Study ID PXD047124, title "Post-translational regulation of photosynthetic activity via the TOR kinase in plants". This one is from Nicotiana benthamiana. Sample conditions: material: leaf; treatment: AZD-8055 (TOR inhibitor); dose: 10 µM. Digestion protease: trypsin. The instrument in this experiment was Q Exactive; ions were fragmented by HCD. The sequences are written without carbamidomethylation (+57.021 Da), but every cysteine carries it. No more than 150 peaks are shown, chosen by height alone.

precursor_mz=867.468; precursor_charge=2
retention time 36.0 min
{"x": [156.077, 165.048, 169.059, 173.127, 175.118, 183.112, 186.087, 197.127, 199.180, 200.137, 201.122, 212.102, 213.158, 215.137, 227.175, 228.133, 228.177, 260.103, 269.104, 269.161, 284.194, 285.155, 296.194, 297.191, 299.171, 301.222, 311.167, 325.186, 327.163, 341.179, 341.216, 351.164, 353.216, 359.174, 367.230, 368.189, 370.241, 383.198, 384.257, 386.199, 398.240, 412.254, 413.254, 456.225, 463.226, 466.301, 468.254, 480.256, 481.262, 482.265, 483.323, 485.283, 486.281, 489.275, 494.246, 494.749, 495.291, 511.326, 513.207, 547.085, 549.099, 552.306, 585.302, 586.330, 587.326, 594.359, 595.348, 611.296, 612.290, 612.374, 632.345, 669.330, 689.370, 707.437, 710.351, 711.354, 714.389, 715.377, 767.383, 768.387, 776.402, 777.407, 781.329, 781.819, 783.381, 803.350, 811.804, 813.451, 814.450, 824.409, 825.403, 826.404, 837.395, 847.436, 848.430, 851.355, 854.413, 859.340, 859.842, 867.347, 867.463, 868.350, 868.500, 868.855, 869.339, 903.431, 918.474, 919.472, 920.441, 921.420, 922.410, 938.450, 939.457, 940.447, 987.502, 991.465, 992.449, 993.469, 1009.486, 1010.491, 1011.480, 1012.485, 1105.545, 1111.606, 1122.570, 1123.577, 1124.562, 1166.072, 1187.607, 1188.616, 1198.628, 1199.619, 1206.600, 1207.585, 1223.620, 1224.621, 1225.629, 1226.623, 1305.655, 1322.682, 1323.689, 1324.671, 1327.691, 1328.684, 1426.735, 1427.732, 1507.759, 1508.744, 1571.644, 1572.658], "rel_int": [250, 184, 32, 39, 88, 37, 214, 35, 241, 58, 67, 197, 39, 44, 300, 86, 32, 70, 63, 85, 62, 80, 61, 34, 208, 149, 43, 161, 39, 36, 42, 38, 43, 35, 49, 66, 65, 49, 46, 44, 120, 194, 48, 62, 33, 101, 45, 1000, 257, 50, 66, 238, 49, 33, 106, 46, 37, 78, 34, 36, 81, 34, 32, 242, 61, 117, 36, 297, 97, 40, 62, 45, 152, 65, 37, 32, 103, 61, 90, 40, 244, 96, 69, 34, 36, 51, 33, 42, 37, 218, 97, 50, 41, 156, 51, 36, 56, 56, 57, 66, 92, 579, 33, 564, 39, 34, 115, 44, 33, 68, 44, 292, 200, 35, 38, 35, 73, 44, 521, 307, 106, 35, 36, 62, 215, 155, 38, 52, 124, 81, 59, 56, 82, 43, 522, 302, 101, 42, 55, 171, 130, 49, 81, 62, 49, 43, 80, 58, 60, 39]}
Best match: LLGQVTIANGGVMPNIH
Certainty: 50%
Alternative assignments: ILGQVTIANGGVMPNIH 50%
Neutral mass: 1732.921 Da
Matched peaks, assuming the first: 480.256 y4, 1223.620 y12, 1009.486 y10, 1010.491 y10 M+1, 1224.621 y12 M+1, 227.175 b2, 611.296 y5, 938.450 y9, 481.262 y4 M+1, 156.077 y1, 199.180 a2, 824.409 y8, 1122.570 y11, 186.087 int(GQ), 299.171 int(LGQ), 939.457 y9 M+1, 212.102 int(PN), 412.254 b4, 1322.682 y13, 325.186 int(PNI), 1123.577 y11 M+1, 1323.689 y13 M+1, 398.240 int(LGQV), 594.359 b6-H2O, 1225.629 y12 M+2, 767.383 y7, 228.133 int(QV), 269.161 y2, 1206.600 y12-NH3, 285.155 int(GQV), 1507.759 y15, 511.326 b5, 992.449 y10-NH3, 921.420 y9-NH3, 201.122 int(VT), 707.437 b7-H2O, 456.225 int(MPNI), 284.194 b3, 200.137 int(QV-CO), 1305.655 y13-NH3, 482.265 y4 M+2, 413.254 b4 M+1, 384.257 a4, 215.137 int(TI), 1226.623 y12 M+3, 612.374 b6, 768.387 y7 M+1, 173.127 int(VT-CO), 183.112 int(VT-H2O), 595.348 b6-NH3, 1105.545 y11-NH3, 197.127 int(TI-H2O), 463.226 y4-NH3, 228.177 b2 M+1